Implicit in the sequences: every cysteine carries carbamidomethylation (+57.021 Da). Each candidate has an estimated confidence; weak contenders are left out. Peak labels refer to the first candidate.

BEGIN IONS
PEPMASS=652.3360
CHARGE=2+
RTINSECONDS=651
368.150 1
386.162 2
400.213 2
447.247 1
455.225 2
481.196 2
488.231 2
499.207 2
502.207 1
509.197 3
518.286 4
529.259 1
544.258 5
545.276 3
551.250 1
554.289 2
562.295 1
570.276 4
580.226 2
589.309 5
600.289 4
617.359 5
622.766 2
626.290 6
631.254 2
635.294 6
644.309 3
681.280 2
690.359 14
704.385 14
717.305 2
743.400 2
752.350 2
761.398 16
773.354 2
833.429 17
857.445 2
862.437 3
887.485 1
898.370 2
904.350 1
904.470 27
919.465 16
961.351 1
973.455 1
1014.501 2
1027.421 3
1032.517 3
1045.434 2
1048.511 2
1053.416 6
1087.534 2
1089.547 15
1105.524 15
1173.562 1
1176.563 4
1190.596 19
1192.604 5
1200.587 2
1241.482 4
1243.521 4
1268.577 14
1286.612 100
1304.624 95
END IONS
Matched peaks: int. GQAE 386.162; b4 400.213; y4 447.247; y5 518.286; y11++ 545.276; b6 600.289; y6 617.359; y7 704.385; y8 833.429; b9 857.445; y9 904.470; y10-H2O 1014.501; y10 1032.517; y11 1089.547; y12-NH3 1173.562; y12 1190.596
Candidates, best first:
- ITGQAESVAQTAK | 0.99
Elemental formula: C54H94N16O21
Theoretical neutral mass: 1302.6779 Da
Matched intensity: 25%
Protein match: Cytochrome b-c1 complex subunit 2, mitochondrial (PDIGIT_LOCUS4020, A0A9W4U9T1)
Protein positions: 342-354
Organism: Periconia digitata
Observed mass: 1302.657 Da
Cleavage: one end was not made by the enzyme
Residues whose order the peaks leave open: Q10-K13

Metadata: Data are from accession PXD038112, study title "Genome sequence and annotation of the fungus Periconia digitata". This one is from Periconia digitata. Conditions of this sample: strain: Y3 (CNCM I-4278); material: mycelium. For digestion, trypsin was used. Mass spectrometer: timsTOF Pro.